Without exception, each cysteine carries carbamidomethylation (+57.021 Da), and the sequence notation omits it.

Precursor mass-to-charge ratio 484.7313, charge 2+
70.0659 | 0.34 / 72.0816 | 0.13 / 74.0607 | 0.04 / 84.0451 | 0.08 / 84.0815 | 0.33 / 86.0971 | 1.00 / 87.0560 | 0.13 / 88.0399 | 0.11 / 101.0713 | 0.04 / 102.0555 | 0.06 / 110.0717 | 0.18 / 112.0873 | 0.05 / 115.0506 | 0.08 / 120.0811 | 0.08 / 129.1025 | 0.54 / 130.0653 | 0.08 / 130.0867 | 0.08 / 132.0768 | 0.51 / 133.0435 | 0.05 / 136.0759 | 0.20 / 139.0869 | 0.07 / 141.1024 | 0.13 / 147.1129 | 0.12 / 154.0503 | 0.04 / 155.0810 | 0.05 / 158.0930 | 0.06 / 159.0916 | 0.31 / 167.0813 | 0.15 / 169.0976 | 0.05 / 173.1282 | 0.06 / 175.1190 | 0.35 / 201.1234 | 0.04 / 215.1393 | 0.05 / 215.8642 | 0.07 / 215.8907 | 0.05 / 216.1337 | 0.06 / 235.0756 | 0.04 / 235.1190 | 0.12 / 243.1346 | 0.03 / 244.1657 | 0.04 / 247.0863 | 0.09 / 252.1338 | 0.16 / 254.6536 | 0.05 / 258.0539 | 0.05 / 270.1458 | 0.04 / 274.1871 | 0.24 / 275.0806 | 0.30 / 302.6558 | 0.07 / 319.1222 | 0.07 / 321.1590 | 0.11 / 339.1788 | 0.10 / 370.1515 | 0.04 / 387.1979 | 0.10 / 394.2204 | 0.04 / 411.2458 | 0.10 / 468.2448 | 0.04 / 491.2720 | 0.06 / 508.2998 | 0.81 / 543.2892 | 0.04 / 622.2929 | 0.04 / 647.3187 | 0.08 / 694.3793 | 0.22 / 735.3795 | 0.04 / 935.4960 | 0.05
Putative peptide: NCWPHVR [99%]
PTMs: only the fixed ones
Molecular formula: C42H61N15O10S
Bond coverage: 5 of 6
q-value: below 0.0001
Protein match: Large ribosomal subunit protein uL2 (EmuJ_000078000, A0A087VXK9)
Location: 194-200
Residues whose order the peaks leave open: N1-C2
Marked peaks:
  70.07 immonium P
  72.08 immonium V
  87.06 a1
  110.07 immonium H
  112.09 immonium R-NH3
  133.04 immonium C(cam)
  158.09 y1-NH3
  159.09 immonium W
  175.12 y1
  247.09 a2
  254.65 y4 2+
  258.05 b2-NH3
  274.19 y2
  275.08 b2
  339.18 y5-NH3 2+
  394.22 y3-NH3
  411.25 y3
  491.27 y4-NH3
  508.30 y4
  694.38 y5

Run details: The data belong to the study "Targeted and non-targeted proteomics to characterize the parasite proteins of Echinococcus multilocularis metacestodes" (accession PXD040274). The sample analysed here came from Echinococcus multilocularis. The digest was prepared with trypsin. Fragmentation type: HCD.